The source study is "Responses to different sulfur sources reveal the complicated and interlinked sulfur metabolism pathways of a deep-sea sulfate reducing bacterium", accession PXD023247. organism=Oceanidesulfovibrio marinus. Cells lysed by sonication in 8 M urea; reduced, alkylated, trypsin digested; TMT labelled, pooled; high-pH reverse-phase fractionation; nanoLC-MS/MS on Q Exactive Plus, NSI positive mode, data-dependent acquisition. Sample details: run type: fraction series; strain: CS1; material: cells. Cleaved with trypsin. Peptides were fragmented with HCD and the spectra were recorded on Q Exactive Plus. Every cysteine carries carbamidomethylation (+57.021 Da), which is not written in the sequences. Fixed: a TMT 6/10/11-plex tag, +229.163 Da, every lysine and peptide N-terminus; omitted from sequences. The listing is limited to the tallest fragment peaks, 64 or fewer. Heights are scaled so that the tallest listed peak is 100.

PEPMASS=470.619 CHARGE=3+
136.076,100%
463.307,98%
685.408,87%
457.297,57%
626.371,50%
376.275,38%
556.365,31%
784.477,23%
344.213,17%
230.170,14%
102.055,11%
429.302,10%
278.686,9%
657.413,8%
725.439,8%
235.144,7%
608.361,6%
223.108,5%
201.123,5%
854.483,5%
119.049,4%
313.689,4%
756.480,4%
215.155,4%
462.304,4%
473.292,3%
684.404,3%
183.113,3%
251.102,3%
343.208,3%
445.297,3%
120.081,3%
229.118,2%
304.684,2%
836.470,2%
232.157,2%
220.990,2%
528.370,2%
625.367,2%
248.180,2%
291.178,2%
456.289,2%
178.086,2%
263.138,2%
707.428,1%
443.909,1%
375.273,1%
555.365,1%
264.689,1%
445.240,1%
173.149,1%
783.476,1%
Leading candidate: NIVEVYSK
Confidence: secure, 99%
Explained intensity: 92% | Cleavages seen: 7 of 7 | Protein: Dissimilatory-type sulfite reductase subunit beta (dsrB, A0A6P1ZKV4) | Residues: 322-329 | Stretches of unproven order: none
Peaks accounted for: 102.06 immonium E, 136.08 immonium Y, 201.12 internal VE-CO, 223.11 internal YS-CO, 229.12 internal VE, 230.17 cleaved tag, 232.16 y2^2+, 235.14 internal VY-CO, 251.10 internal YS, 263.14 internal VY, 304.68 y3-H2O^2+, 313.69 y3^2+, 344.21 b1, 376.28 y1, 429.30 a2, 445.30 y2-H2O, 457.30 b2, 463.31 y2, 528.37 a3, 556.37 b3, 608.36 y3-H2O, 626.37 y3, 657.41 a4, 685.41 b4, 707.43 y4-H2O, 725.44 y4, 756.48 a5, 784.48 b5, 836.47 y5-H2O, 854.48 y5